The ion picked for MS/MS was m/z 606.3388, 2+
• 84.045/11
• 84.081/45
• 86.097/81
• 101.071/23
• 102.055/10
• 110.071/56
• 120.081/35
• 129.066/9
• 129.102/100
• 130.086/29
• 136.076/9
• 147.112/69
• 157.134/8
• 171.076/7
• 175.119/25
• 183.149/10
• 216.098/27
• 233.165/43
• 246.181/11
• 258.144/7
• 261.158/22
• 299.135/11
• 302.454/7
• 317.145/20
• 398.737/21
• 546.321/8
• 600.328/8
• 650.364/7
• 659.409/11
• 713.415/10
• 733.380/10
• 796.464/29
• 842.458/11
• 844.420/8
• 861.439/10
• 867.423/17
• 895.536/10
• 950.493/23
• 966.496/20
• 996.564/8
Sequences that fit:
* TNTVHLSNVVK	99%
Mods: none
Chemical formula: C52H90N16O17
Monoisotopic mass: 1210.6670 Da
Precursor error: -3.2 ppm
Explained intensity: 64%
Bond coverage: 8 of 10
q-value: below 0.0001
Protein: Putative alpha-L-fucosidase (100121222, A0A7M7LJH5)
Protein's organism: Nasonia vitripennis
Neutral mass: 1210.663 Da
Residues the ladder does not order: T1-N2, S7-N8
Marked peaks: y1 = 147.112; y2 = 246.181; y5 = 546.321; y6 = 659.409; y7 = 796.464; y7²⁺ = 398.737; y8 = 895.536; b2 = 216.098; b3 = 317.145; b8 = 867.423; b9 = 966.496; y1-H2O = 129.102; y1-NH3 = 130.086; b3-H2O = 299.135; imm K-NH3 = 84.081; imm L/I = 86.097; imm H = 110.071

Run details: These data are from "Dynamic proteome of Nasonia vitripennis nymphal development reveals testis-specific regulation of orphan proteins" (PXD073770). The biological material was derived from Nasonia vitripennis. The proteins underwent trypsin digestion. Run on Q Exactive HF.